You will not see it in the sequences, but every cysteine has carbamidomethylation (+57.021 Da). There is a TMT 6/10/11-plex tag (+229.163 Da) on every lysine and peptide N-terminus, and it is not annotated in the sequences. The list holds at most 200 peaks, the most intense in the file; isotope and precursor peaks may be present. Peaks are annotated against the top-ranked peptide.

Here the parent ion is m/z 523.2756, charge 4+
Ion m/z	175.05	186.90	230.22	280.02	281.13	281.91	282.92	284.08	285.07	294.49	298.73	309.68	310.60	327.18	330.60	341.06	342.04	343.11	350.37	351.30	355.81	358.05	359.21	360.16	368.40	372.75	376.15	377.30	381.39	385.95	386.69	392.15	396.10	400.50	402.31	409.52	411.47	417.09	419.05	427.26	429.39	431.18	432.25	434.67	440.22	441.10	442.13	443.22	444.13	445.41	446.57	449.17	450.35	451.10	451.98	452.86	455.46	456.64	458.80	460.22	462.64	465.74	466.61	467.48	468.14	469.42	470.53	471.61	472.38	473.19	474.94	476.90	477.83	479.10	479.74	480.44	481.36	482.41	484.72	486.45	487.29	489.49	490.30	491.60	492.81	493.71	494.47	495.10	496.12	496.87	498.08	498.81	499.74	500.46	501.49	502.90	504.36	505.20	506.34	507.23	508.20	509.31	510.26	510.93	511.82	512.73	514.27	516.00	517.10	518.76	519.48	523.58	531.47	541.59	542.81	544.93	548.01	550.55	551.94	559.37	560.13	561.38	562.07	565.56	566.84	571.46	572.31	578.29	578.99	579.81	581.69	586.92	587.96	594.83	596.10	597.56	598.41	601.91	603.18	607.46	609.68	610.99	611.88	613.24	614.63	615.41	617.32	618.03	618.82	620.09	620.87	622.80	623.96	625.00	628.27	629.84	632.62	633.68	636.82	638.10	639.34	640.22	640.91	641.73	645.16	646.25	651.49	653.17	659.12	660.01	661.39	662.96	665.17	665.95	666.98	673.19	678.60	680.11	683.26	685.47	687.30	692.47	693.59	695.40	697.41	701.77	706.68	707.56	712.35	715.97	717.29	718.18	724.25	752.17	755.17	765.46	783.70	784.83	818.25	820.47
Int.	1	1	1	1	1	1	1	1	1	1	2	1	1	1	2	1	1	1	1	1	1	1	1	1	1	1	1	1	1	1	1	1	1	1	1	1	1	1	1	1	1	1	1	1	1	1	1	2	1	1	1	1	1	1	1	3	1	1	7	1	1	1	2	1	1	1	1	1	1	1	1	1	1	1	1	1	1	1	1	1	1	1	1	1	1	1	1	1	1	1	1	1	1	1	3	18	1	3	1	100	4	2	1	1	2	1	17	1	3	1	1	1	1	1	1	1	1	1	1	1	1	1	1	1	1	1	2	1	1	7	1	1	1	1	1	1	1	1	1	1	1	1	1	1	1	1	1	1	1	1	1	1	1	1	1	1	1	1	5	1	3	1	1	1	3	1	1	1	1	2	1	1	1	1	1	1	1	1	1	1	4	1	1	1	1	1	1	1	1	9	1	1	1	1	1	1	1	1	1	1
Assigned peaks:
660.01	y12^2
443.22	b4^2
579.81	b7^2
636.82	b8^2
715.97	b10^2
505.20	y4-18
Candidate peptides:
1. KNALSGENTGHM(ox)SNR (99%)
Mods: oxidation on M12 | Precursor mass error: -0.4 ppm | Intensity explained: 10% | Source protein: THO complex subunit 2 (THO2, P53552) | Order not fixed by the main ion series: K1-A3, S5-E7, T9-G10, H11-R15

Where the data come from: Material from Saccharomyces cerevisiae was analysed. The sample: run type: fraction series; method: TMT 2-plex, multinotch SPS-MS3, Orbitrap Fusion; fraction: fraction 1. Expect fragment mass errors of up to 0.5 m/z.